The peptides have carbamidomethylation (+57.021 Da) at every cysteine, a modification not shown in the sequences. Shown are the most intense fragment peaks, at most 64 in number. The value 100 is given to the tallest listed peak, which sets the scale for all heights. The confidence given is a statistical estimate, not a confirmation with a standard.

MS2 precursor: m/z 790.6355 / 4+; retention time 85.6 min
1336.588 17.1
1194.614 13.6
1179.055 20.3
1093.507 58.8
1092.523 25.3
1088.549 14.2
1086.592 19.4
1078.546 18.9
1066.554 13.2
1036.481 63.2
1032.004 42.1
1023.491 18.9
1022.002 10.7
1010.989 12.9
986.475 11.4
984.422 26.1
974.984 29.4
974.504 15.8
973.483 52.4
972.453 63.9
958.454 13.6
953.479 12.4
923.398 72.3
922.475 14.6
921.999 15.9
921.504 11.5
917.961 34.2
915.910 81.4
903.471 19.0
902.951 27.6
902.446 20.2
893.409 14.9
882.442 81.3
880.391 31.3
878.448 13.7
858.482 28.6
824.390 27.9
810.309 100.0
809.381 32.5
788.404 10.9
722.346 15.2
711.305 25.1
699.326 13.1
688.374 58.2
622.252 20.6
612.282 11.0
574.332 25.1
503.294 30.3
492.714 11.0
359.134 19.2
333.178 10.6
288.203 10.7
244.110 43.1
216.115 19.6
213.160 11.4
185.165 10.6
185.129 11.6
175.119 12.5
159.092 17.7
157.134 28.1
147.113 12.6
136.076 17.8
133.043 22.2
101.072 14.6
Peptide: SQHSGVDICINNAGMARPDTLLSGSTSGWK (90%)
Mods: only the fixed ones | Mass error: +8.1 ppm | From protein: Dehydrogenase/reductase SDR family member 11 (Dhrs11, Q3U0B3) | Residues: 86-115 | Residues whose order the peaks leave open: S1-D7, G14-M15, A16-L22, G24-W29
Peaks accounted for: 101.07 = Imm-Q, 133.04 = Imm-C(cam), 147.11 = y1, 159.09 = Imm-W, 492.71 = b9++, 711.31 = b7, 722.35 = y7, 788.40 = y15++, 809.38 = y8, 824.39 = b8, 882.44 = y17++, 917.96 = y18++, 974.98 = y19++, 984.42 = b9, 1023.49 = y20-NH3++, 1032.00 = y20++, 1088.55 = y21++
Probably mixed in: GWDQGLLGMCEGEK (2+), giving 244.11 = b2, 333.18 = y3, 359.13 = b3, 622.25 = y5, 810.31 = y7, 923.40 = y8, 1036.48 = y9, 1093.51 = y10, 1336.59 = y12

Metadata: The sample was obtained from Mus musculus. Sample conditions: genotype: wild type; health: healthy. Cleaved with trypsin. Instrument: Q Exactive HF-X, HCD.